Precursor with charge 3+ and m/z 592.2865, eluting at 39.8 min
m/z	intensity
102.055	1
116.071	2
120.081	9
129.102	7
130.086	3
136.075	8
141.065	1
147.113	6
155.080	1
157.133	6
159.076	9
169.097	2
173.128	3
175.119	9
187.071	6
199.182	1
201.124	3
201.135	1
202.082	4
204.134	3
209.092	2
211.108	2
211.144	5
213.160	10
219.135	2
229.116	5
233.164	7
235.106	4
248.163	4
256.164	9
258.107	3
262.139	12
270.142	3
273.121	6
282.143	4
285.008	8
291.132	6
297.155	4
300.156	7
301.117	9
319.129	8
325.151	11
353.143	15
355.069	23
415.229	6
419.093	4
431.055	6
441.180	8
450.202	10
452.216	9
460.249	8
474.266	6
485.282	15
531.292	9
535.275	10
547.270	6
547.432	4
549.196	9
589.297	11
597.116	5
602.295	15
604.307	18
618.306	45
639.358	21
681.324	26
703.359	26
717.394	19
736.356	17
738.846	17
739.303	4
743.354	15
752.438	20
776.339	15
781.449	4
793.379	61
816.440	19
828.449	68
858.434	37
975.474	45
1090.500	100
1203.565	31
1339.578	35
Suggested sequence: DALNSALDEELARDDK [almost certain, 99%]
Modifications: none
Monoisotopic mass: 1773.8381 Da
Matched intensity: 28%
Source protein: Pyruvate dehydrogenase E1 component subunit beta (CHLRE_16g677026v5, A8JBC6)
Organism: Chlamydomonas reinhardtii
Order taken from the database: D1-A2, S5-A6, A12-D14
What each peak is: y1 147.113 | y2 262.139 | y5 604.307 | y6 717.394 | y8 975.474 | y9 1090.500 | y10++ 602.295 | y12++ 681.324 | b2 187.071 | b3 300.156 | y1-H2O 129.102 | y1-NH3 130.086 | b3-H2O 282.143 | a2 159.076 | int NSA 273.121 | immonium E 102.055

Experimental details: The sample was taken from Chlamydomonas reinhardtii. Sample details: material: cells, membrane-enriched pellet; treatment: control (UV-B blocked); time: 16 h; medium: High Salt Medium. Digestion: trypsin. Acquisition was done on Q Exactive HF.